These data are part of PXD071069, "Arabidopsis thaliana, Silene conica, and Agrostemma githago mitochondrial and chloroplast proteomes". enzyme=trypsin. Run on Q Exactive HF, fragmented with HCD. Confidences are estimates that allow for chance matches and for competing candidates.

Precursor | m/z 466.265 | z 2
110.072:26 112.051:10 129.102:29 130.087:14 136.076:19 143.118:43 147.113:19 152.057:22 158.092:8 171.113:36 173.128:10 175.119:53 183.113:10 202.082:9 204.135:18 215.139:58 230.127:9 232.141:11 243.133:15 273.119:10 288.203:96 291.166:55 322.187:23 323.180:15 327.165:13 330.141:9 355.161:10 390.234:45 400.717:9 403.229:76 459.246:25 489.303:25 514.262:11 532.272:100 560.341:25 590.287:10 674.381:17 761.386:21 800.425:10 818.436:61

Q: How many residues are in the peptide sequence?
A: It has 10 residues.

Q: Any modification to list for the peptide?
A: No, there is none to report.

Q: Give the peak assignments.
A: 147.113 y1 +K | 204.135 y2 +G | 291.166 y3 +S | 390.234 y4 +V | 489.303 y5 +V | 560.341 y6 +A | 674.381 y7 +N | 818.436 y9 +GS | 171.113 b2 +LG | 129.102 y1-18 | 130.087 y1-17 | 800.425 y9-18 | 400.717 y9-18(2+) | 355.161 b4-17 | 143.118 a2 | 273.119 int(SNA) | 330.141 int(GSNA)

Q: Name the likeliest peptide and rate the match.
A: LGSNAVVSGK
Assignment confidence: high
Alternatives: none